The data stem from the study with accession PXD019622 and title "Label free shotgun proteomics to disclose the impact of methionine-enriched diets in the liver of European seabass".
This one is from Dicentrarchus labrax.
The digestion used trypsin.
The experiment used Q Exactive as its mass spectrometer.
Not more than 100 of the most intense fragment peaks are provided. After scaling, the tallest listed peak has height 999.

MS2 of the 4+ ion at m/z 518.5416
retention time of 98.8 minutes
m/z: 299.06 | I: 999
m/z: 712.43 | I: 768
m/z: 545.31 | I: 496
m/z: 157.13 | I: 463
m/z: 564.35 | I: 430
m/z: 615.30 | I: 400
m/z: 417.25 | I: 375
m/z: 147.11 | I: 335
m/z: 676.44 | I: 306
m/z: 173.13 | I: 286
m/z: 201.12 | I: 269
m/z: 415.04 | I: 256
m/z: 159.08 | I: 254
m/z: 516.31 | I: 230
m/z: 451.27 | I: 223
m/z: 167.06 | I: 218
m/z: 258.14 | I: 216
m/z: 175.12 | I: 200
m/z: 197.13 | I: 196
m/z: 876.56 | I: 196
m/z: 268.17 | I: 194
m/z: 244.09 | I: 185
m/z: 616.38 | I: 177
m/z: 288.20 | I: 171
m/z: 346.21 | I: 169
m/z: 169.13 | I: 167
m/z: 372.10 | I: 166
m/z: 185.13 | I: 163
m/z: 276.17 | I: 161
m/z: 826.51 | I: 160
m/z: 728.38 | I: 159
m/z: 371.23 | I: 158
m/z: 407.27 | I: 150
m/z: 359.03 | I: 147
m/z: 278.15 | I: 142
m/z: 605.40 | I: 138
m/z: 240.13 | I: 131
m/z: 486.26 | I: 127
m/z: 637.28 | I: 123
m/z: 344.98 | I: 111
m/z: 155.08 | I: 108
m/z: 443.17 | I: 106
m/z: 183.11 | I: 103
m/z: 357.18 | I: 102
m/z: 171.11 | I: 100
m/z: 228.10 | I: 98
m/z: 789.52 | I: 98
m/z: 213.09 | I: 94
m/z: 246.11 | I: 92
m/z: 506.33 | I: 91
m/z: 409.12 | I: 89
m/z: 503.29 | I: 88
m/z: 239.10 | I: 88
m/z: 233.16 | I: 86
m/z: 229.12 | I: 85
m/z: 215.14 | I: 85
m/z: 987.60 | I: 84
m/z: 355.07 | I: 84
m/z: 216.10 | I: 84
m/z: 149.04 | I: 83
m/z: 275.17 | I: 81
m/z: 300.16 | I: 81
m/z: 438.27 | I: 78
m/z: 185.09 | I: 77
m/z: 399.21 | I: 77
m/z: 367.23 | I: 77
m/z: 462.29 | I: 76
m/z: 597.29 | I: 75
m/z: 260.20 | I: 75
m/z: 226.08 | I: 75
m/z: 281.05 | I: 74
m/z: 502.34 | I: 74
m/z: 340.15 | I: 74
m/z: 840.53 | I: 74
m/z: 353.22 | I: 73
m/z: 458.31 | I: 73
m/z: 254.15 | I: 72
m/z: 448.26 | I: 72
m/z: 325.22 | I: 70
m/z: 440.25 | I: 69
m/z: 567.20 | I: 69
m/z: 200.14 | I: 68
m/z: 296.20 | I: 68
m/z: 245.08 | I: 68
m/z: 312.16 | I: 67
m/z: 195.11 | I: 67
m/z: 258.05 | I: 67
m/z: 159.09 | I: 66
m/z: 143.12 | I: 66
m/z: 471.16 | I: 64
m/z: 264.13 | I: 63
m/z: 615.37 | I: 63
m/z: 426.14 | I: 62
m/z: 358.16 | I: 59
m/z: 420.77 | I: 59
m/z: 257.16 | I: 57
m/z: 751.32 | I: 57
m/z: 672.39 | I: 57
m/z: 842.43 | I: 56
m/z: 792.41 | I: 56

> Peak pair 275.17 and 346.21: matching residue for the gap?
Gap of 71.04 observed, consistent with residue mass 71.04 for alanine (A).

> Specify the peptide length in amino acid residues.
The peptide has 18 residues.

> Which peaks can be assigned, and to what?
y1 147.11
y2 275.17
y3 346.21
y4 417.25
y5 516.31
y7 712.43
y8 840.53
y8²⁺ 420.77
y9 987.60
y12²⁺ 672.39
b2 258.14
b3 371.23
b4 486.26
b5 615.30
b6 728.38
b7 842.43
y2-H2O 257.16
b2-H2O 240.13
b3-H2O 353.22
b5-H2O 597.29
int(PVV) 296.20
int(KPV) 325.22
int(ELD-H2O) 340.15
int(ELN) 357.18
int(ELD) 358.16
int(PVVA) 367.23
int(PVVAA) 438.27

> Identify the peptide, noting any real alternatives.
KELDELNELFKPVVAAQK
Estimated confidence: 99%
Likely also present: SASLAVVFLK/2 at m/z 517.82, with b2 159.08, b3 246.11, y2 260.20, y3 407.27, y4 506.33, y5 605.40, y6 676.44, y7 789.52, y8 876.56